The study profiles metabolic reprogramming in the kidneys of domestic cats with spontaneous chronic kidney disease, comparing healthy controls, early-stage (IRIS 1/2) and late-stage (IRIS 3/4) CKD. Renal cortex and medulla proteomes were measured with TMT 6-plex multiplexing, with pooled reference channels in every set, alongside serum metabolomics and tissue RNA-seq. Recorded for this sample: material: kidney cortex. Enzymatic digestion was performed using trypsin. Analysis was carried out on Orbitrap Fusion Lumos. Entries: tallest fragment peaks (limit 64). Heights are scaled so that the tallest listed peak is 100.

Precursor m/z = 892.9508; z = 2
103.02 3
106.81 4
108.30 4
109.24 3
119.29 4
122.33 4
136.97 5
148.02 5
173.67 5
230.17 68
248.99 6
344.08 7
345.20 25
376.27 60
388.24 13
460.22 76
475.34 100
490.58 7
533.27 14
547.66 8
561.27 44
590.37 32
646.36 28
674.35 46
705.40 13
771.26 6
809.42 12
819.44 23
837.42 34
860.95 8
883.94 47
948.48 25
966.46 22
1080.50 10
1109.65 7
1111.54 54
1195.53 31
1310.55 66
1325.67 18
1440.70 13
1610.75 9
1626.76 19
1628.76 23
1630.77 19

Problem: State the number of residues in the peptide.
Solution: Peptide length = 11 residues.

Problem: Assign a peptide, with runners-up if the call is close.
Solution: [TMT6plex]-DDTIYENDDVK[TMT6plex]
Probability: 0.99
Not ruled out: none

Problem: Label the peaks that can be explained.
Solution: tag ion 230.17 | b1 345.20 | y1 376.27 | b2 460.22 | y2 475.34 | a3 533.27 | b3 561.27 | y3 590.37 | a4 646.36 | b4 674.35 | y4 705.40 | a5 809.42 | y5 819.44 | b5 837.42 | precursor-H2O^2 883.94 | y6 948.48 | b6 966.46 | b7 1080.50 | y7 1111.54 | b8 1195.53 | b9 1310.55 | y9 1325.67 | y10 1440.70

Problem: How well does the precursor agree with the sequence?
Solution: theoretical_mz=892.9514; error=-0.6 ppm.

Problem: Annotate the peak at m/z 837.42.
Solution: m/z 837.42 is assigned as b5, that is, the first 5 residues (DDTIY), charge 1+.

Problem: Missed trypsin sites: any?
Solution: No, none.